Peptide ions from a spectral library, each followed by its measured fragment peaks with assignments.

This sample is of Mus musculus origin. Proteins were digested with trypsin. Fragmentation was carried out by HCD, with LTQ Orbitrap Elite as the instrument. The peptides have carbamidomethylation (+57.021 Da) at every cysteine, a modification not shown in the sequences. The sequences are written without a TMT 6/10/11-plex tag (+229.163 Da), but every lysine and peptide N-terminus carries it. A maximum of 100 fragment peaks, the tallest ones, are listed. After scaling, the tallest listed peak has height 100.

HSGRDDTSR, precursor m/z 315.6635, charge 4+
110.071 / 20% (imm H), 112.087 / 6% (imm R-NH3), 113.071 / 3%, 115.087 / 5%, 116.070 / 4%, 117.066 / 3%, 121.071 / 2%, 134.581 / 3%
150.969 / 3%, 158.093 / 9% (y1-NH3), 158.941 / 3%, 162.123 / 3%, 169.620 / 4%, 170.121 / 100%, 173.963 / 4%, 175.119 / 15% (y1)
184.119 / 8% (b1++), 197.104 / 5%, 230.171 / 13% (whole tag), 245.125 / 4% (y2-NH3), 248.181 / 20%, 249.189 / 3%, 262.151 / 14% (y2), 339.235 / 3% (a1)
351.951 / 7%, 363.202 / 7% (y3), 367.231 / 6% (b1), 403.694 / 6% (y7++), 447.206 / 12% (y8++), 447.715 / 4%, 459.235 / 4%, 478.229 / 4% (y4)
531.219 / 5%, 593.254 / 7% (y5), 1231.522 / 3%
Conf.: 99%

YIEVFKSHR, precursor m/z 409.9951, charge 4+
102.055 / 36% (imm E), 110.071 / 28% (imm H), 112.087 / 4% (imm R-NH3), 115.087 / 2%, 116.071 / 3%, 120.081 / 41% (imm F), 136.076 / 3% (imm Y), 156.078 / 1%
156.593 / 1% (y2++), 157.109 / 2% (y1-H2O), 158.093 / 7% (y1-NH3), 173.150 / 4%, 175.119 / 38% (y1), 175.156 / 3%, 179.093 / 2%, 183.112 / 2%
183.125 / 6%, 183.149 / 2%, 186.154 / 4%, 188.160 / 3%, 197.104 / 3% (internal-SH-CO), 200.109 / 1% (y3++), 201.124 / 4%, 208.072 / 2%
212.176 / 1%, 219.150 / 2%, 225.099 / 7% (internal-SH), 229.168 / 4%, 229.187 / 2%, 230.171 / 91% (whole tag), 239.665 / 10%, 248.182 / 4%
252.146 / 4%, 278.124 / 1%, 295.152 / 6% (y2-NH3), 312.178 / 6% (y2), 313.245 / 2%, 330.271 / 5%, 339.178 / 2%, 351.219 / 4%
364.175 / 1%, 364.237 / 2%, 365.240 / 37% (a1), 367.229 / 1%, 370.226 / 2% (y4-NH3++), 374.221 / 1%, 376.276 / 3%, 378.738 / 24% (y4++)
382.184 / 7% (y3-NH3), 386.261 / 8%, 389.252 / 3%, 392.229 / 5%, 393.234 / 100% (b1), 399.211 / 17% (y3), 400.755 / 1%, 422.256 / 2%
430.288 / 2%, 443.761 / 8% (y5-NH3++), 445.299 / 3% (internal-KS), 451.771 / 3%, 452.273 / 51% (y5++), 462.328 / 2%, 477.332 / 1%, 478.324 / 14% (a2)
493.294 / 2% (y6-NH3++), 501.807 / 24% (y6++), 505.334 / 9% (internal-FK), 506.319 / 47% (b2), 526.310 / 1%, 527.305 / 1%, 536.864 / 2%, 557.323 / 9% (y7-H2O++)
566.328 / 8% (y7++), 592.369 / 3% (internal-FKS), 600.349 / 2%, 601.353 / 4%, 604.406 / 2% (internal-VFK), 607.367 / 10% (a3), 634.360 / 2%, 635.361 / 37% (b3)
639.391 / 2%, 649.353 / 2%, 688.430 / 2%, 701.433 / 2%, 729.424 / 3% (internal-FKSH), 730.396 / 2%, 731.397 / 2%, 734.430 / 3% (b4)
746.414 / 4%, 747.416 / 6%, 748.421 / 10%, 845.479 / 2%, 846.482 / 4%, 847.490 / 6%, 956.504 / 1%, 957.515 / 2%
958.520 / 4%, 974.522 / 1%, 975.524 / 2%, 976.536 / 4%
Conf.: 99%

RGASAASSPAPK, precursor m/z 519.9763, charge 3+
110.071 / 2%, 136.076 / 1%, 141.102 / 18% (internal-PA-CO), 147.077 / 2%, 156.123 / 1%, 157.098 / 4% (internal-SP-CO), 159.077 / 1% (internal-AS), 159.133 / 1%
169.097 / 10% (internal-PA), 173.150 / 2%, 175.119 / 1%, 175.157 / 1%, 176.160 / 1%, 185.092 / 6% (internal-SP), 188.160 / 1%, 208.109 / 1%
221.161 / 2%, 230.171 / 24% (whole tag), 237.168 / 16% (y2++), 248.181 / 4%, 254.114 / 2%, 256.129 / 2% (internal-SPA), 287.188 / 4%, 301.185 / 5% (b4++)
315.203 / 3%, 316.206 / 3%, 317.205 / 2%, 318.213 / 5%, 322.706 / 13%, 330.270 / 2%, 336.704 / 8% (b5++), 344.251 / 3%
358.225 / 15%, 369.246 / 1%, 371.728 / 1%, 372.222 / 14% (b6++), 375.270 / 1%, 376.276 / 30% (y1), 386.271 / 4% (b1), 393.743 / 1%
400.277 / 1%, 400.732 / 2%, 401.741 / 13%, 406.733 / 9% (b7-H2O++), 415.244 / 1%, 415.739 / 14% (b7++), 430.252 / 1%, 436.251 / 5%
441.243 / 3%, 444.249 / 2%, 444.753 / 2%, 445.257 / 13%, 450.249 / 11% (b8-H2O++), 459.255 / 8% (b8++), 472.327 / 4%, 473.329 / 100% (y2)
475.774 / 1%, 497.305 / 2% (b3-NH3), 498.775 / 2% (b9-H2O++), 504.334 / 1%, 507.781 / 1% (b9++), 526.356 / 1% (y3-H2O), 537.334 / 1%, 544.367 / 19% (y3)
566.328 / 2%, 584.336 / 5% (b4-NH3), 601.363 / 2% (b4), 627.381 / 1%, 641.419 / 13% (y4), 644.406 / 6% (a5), 655.374 / 7% (b5-NH3), 672.401 / 6% (b5)
698.418 / 2%, 700.460 / 2%, 700.970 / 1%, 701.449 / 1%, 715.444 / 8% (a6), 726.412 / 5% (b6-NH3), 728.452 / 2% (y5), 743.438 / 6% (b6)
785.449 / 2%, 786.465 / 1%, 795.433 / 1%, 802.475 / 9% (a7), 812.459 / 3% (b7-H2O), 813.449 / 3% (b7-NH3), 830.470 / 5% (b7), 859.495 / 1%
871.498 / 3%, 872.482 / 4%, 873.499 / 2%, 882.483 / 1%, 883.550 / 2%, 885.549 / 2%, 887.492 / 2%, 889.507 / 19% (a8)
899.490 / 6% (b8-H2O), 917.503 / 7% (b8), 1057.596 / 5% (a10), 1085.597 / 1% (b10)
Conf.: 99%

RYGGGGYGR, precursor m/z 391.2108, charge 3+
100.051 / 2%, 107.049 / 3%, 110.071 / 5%, 112.087 / 16% (imm R-NH3), 113.071 / 4%, 115.050 / 5% (internal-GG), 115.087 / 10%, 116.071 / 11%
119.049 / 4%, 120.081 / 2%, 136.076 / 100% (imm Y), 140.082 / 2%, 148.076 / 2%, 157.108 / 2% (y1-H2O), 158.093 / 16% (y1-NH3), 172.072 / 2% (internal-GGG)
172.108 / 4%, 172.629 / 2%, 173.092 / 6%, 175.119 / 24% (y1), 179.642 / 3%, 182.093 / 2%, 183.113 / 2%, 188.160 / 2%
193.097 / 10% (internal-YG-CO), 193.640 / 7% (b1++), 198.088 / 2%, 198.106 / 3% (y3++), 211.122 / 2%, 215.114 / 12% (y2-NH3), 221.092 / 4% (internal-YG), 226.617 / 2% (y4++)
229.093 / 3% (internal-GGGG), 229.187 / 2%, 230.171 / 28% (whole tag), 231.154 / 2%, 231.650 / 28%, 232.139 / 18% (y2), 245.155 / 2%, 247.197 / 5%
248.181 / 18%, 252.660 / 4%, 261.174 / 4%, 277.197 / 4%, 278.114 / 2% (internal-YGG), 281.172 / 2%, 295.169 / 2% (b3-NH3++), 307.141 / 2%
318.880 / 2%, 323.680 / 3% (b4-NH3++), 330.267 / 2%, 341.250 / 7%, 344.251 / 8%, 346.705 / 3%, 358.224 / 3%, 358.719 / 3%
359.222 / 3%, 360.704 / 3% (b5++), 364.162 / 4%, 369.245 / 19%, 375.217 / 16%, 378.178 / 4% (y3-NH3), 386.269 / 2% (b1), 389.215 / 12% (b6++)
393.766 / 6%, 395.205 / 11% (y3), 406.780 / 4%, 415.289 / 6%, 420.777 / 7%, 429.286 / 6%, 452.224 / 14% (y4), 456.749 / 16%
463.219 / 4%, 470.746 / 3% (b7++), 485.259 / 2%, 499.246 / 2%, 500.794 / 3%, 504.314 / 4%, 507.251 / 5%, 507.754 / 7%
508.256 / 11%, 509.249 / 18% (y5), 532.308 / 9% (b2-NH3), 536.258 / 2%, 537.261 / 3%, 538.267 / 3%, 566.269 / 12% (y6), 589.330 / 8% (b3-NH3)
618.357 / 2%, 622.299 / 2%, 623.291 / 21% (y7), 646.350 / 4% (b4-NH3), 703.375 / 3% (b5-NH3), 732.402 / 1%, 749.426 / 3% (a6), 756.364 / 2%
760.395 / 4% (b6-NH3), 777.420 / 4% (b6), 786.356 / 13% (y8), 859.397 / 2%
Conf.: 99%